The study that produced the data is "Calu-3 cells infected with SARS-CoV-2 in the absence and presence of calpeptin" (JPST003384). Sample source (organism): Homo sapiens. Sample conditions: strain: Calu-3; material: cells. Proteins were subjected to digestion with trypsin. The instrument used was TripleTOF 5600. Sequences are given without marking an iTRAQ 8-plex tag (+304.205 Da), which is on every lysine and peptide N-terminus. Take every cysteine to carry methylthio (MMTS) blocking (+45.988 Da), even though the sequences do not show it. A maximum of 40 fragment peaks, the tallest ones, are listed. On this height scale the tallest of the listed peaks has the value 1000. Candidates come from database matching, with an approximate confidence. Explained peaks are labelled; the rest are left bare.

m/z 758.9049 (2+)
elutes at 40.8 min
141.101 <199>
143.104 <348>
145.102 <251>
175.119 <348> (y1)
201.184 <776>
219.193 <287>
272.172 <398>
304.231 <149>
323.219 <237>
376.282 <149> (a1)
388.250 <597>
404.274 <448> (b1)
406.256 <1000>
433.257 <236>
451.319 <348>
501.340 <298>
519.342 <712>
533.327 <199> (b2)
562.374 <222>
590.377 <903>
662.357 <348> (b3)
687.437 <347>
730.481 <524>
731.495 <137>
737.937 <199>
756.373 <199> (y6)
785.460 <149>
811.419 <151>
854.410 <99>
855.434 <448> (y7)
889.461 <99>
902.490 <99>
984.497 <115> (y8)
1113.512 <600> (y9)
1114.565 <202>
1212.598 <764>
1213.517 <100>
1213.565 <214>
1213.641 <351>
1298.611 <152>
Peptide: VEEVGPYTYR (prob. 0.98)
Mods: only the fixed ones; Monoisotopic mass: 1515.7876 Da; Explained intensity: 21%; Cleavages seen: 5 of 9; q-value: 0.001; Precursor neutral mass: 1515.795 Da